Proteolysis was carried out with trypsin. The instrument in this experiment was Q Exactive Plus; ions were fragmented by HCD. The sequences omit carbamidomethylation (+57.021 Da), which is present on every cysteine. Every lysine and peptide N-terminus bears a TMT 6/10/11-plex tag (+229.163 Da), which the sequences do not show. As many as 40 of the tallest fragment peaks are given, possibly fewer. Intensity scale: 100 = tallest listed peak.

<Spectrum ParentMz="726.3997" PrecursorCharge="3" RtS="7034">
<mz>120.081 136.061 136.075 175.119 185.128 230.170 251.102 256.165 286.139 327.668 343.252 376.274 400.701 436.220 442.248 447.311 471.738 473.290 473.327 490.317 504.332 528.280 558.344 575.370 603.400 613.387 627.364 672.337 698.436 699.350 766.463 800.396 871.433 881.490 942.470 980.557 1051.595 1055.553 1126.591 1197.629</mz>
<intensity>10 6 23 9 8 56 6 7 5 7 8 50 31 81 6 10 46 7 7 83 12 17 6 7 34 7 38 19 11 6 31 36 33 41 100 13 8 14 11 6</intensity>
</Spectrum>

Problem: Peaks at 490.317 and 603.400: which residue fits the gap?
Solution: Gap of 113.083 observed, consistent with residue mass 113.084 for leucine or isoleucine (L/I).

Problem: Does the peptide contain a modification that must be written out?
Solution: The answer is no.

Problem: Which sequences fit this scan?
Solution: PDTEQAALAAVDYINK (prob. 99%)

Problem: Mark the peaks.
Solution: b(7) (942.470), y(2) (490.317), cleaved tag (230.170), y(1) (376.274), y(5) (881.490), b(5) (800.396), y(3) (603.400), b(6) (871.433), y(4) (766.463), imm(Y) (136.075), b(4) (672.337), b(8) (1055.553), y(6) (980.557), b(9) (1126.591), internal AL (185.128), y(7) (1051.595), y(2)-NH3 (473.290), internal AAL (256.165), b(2) (442.248), b(10) (1197.629), internal AVD (286.139)

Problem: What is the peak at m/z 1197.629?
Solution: m/z 1197.629 is due to b(10), that is, the first 10 residues (PDTEQAALAA), charge 1+.

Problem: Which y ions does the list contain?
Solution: y1, y2, y3, y4, y5, y6 and y7.

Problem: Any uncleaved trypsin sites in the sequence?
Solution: Zero missed sites.

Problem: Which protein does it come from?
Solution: Alpha-2-HS-glycoprotein (AHSG, P12763, Bos taurus), residues 35 to 50.